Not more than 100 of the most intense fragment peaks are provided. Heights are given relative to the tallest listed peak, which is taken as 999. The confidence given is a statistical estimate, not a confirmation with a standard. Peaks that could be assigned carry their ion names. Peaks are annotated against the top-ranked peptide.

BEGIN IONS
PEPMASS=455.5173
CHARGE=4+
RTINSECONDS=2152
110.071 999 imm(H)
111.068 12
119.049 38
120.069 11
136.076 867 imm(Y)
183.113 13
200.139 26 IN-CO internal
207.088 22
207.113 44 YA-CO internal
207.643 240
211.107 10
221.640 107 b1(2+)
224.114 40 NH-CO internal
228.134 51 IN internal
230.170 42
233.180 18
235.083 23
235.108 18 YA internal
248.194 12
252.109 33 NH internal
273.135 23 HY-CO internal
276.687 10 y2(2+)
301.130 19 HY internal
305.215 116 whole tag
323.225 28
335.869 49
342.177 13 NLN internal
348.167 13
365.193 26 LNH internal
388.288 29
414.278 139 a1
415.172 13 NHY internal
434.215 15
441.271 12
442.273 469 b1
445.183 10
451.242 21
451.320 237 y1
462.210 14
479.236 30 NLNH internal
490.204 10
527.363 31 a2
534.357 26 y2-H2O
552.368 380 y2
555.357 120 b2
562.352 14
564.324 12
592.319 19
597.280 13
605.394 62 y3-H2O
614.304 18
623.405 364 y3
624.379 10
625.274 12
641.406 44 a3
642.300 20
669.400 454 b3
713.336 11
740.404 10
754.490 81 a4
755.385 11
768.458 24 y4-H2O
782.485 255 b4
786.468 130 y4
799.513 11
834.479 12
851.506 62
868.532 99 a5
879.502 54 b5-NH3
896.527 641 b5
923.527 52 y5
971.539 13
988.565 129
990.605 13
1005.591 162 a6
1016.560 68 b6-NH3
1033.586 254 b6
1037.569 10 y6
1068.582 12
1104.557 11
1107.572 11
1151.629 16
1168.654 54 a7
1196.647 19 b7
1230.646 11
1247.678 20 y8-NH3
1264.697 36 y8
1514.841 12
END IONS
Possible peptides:
  [+304.2071]-HINLNHYATK[+304.2071]	firm
Modifications: a TMTpro tag on the N-terminus and a TMTpro tag on K10 | Formula: C70[13C]14H133N19[15N]4O21 | Calculated monoisotopic mass: 1818.0397 Da | Share of listed intensity explained: 86% | Bond coverage: 9 of 9 | Protein: Ninjurin-2 (Ninj2, Q9JHE8) | Location: 23-32 | Protein's organism: Rattus norvegicus | Observed mass: 1818.040 Da | Order taken from the database: none

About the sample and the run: Sample from Rattus norvegicus. Experimental condition: material: hippocampus; time: young adult (8 weeks old at start); tmt mix: ethanol gavage and water gavage rats; fraction: 13. The sample was digested using trypsin. Acquisition instrument: Q Exactive HF.